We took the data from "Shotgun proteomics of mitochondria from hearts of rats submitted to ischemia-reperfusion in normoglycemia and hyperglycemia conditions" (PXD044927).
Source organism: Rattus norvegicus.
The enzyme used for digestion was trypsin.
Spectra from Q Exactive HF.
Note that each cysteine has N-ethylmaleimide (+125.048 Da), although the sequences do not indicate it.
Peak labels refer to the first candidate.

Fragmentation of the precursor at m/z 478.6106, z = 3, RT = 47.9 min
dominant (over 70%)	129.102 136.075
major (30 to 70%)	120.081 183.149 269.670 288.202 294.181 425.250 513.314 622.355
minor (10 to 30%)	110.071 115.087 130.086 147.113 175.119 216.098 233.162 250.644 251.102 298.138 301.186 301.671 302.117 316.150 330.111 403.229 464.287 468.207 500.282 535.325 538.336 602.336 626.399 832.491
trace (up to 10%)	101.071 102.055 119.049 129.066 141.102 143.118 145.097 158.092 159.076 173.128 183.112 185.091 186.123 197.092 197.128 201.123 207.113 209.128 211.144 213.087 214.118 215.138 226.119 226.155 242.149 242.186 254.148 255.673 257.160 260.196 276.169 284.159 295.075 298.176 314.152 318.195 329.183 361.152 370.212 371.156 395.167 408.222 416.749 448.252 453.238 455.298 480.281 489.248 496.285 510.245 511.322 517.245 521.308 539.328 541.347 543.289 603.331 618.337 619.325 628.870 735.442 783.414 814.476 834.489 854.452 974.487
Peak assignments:
- y1, 147.11
- y2, 294.18
- y4, 464.29
- y5, 535.33
- y6, 622.36
- y7, 735.44
- y8, 832.49
- y8^2, 416.75
- b2, 242.19
- b4, 455.30
- b5, 602.34
- b5^2, 301.67
- y1-H2O, 129.10
- y1-NH3, 130.09
- y2-H2O, 276.17
- y8-H2O, 814.48
- b5-CH4SO, 538.34
- SAG internal, 216.10
- AGL internal, 242.15
- PLS internal, 298.18
- LSAG internal, 329.18
- NVM(ox) internal, 361.15
- KNVM(ox) internal, 489.25
- imm(F), 120.08
Putative IDs:
  IKNVM(ox)PLSAGLFK [confident]
PTMs: oxidation on M5
Monoisotopic mass: 1432.8112 Da
Precursor error: -0.9 ppm
Matched intensity: 32%
Bonds covered: 9 of 12
Source protein: Ryanodine receptor 2 (Ryr2, B0LPN4)
Protein's organism: Rattus norvegicus
Measured neutral mass: 1432.810 Da